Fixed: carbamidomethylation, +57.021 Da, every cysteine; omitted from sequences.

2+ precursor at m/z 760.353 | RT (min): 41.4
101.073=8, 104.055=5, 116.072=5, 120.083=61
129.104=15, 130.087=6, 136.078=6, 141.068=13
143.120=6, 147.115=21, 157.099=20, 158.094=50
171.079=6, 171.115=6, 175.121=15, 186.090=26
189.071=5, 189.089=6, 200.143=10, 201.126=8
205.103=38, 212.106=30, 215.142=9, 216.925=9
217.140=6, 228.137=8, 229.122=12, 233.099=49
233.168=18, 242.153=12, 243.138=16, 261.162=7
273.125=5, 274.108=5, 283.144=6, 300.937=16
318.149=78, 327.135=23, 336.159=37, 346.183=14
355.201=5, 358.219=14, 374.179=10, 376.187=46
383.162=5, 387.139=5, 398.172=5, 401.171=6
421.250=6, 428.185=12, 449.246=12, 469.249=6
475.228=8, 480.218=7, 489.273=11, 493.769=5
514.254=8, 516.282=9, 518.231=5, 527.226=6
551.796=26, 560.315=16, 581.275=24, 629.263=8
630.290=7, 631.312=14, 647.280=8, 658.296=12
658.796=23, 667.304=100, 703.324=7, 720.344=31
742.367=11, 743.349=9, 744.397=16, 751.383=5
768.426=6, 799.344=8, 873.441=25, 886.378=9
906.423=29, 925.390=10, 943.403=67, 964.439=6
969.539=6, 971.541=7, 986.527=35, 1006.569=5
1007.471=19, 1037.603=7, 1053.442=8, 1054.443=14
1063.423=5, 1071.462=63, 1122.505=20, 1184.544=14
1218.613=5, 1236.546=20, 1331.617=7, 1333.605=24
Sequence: STFIQGSW(+31.99)NYER
Reliability: 0.90
Modified residues: dioxidation on W8; Elemental formula: C67H94N18O23; Calculated monoisotopic mass: 1518.6739 Da; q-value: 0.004; Precursor neutral mass: 1518.691 Da; Residues the ladder does not order: S1-T2, N9-E11
Annotation: 175.121 -> y1, 581.275 -> y4, 799.344 -> y5, 886.378 -> y6, 943.403 -> y7, 1071.462 -> y8, 1184.544 -> y9, 1331.617 -> y10, 189.089 -> b2, 336.159 -> b3, 449.246 -> b4, 158.094 -> y1-NH3, 925.390 -> y7-H2O, 1053.442 -> y8-H2O, 1054.443 -> y8-NH3, 527.226 -> y8-H2O^2+, 171.079 -> b2-H2O, 318.149 -> b3-H2O, 421.250 -> a4, 101.073 -> imm. Q, 120.083 -> imm. F, 136.078 -> imm. Y

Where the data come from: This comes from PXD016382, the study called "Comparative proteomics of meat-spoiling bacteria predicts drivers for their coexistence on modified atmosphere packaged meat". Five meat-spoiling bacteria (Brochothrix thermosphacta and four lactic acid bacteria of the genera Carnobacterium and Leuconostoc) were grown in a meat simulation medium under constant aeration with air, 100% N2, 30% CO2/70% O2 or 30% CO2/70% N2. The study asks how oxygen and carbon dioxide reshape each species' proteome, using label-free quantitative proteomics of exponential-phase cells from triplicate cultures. The sample: material: bacterial cells; medium: meat simulation medium; time: exponential growth phase. The peptides come from proteins digested with trypsin. Spectra from Q Exactive HF-X, fragmentation method HCD.